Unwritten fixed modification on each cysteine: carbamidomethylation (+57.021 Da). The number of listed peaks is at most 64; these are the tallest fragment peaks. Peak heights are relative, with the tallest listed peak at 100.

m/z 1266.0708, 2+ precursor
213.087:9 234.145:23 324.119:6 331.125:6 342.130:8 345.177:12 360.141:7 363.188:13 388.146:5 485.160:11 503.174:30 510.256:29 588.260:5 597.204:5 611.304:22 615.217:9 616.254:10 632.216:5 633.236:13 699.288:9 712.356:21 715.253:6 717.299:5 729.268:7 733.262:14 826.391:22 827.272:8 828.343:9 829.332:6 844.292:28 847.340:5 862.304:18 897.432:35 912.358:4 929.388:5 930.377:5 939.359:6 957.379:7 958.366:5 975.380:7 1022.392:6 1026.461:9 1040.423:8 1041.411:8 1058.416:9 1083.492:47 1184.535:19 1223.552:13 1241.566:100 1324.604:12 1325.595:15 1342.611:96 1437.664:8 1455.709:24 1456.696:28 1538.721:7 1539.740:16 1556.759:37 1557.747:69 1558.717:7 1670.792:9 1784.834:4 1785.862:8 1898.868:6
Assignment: [+43.0058]-STENGTNDITLTGTGEANTTFESK
Certainty: 75%
Fragment matches: 234.145 [y2] | 331.125 [internal TND] | 345.177 [y3-18] | 363.188 [y3] | 388.146 [internal GTND] | 510.256 [y4] | 611.304 [y5] | 633.236 [b6] | 712.356 [y6] | 729.268 [b7-18] | 826.391 [y7] | 844.292 [b8-18] | 862.304 [b8] | 897.432 [y8] | 957.379 [b9-18] | 958.366 [b9-17] | 1026.461 [y9] | 1083.492 [y10] | 1184.535 [y11] | 1223.552 [y12-18] | 1241.566 [y12] | 1324.604 [y13-18] | 1325.595 [y13-17] | 1342.611 [y13] | 1437.664 [y14-18] | 1455.709 [y14] | 1538.721 [y15-18] | 1539.740 [y15-17] | 1556.759 [y15] | 1784.834 [y17] | 1898.868 [y18]

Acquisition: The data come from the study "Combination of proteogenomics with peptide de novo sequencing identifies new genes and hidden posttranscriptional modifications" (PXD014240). Species: Sordaria macrospora. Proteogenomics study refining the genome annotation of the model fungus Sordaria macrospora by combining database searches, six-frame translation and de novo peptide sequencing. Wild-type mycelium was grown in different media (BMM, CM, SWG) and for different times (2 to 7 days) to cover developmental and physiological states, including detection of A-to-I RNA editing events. Experimental condition: strain: R19027 (wild type); genotype: wild type; genome: PRJNA391581; material: mycelium; time: 7 days; medium: BMM liquid medium; method: trypsin digestion, pH 8. Proteins were subjected to digestion with trypsin.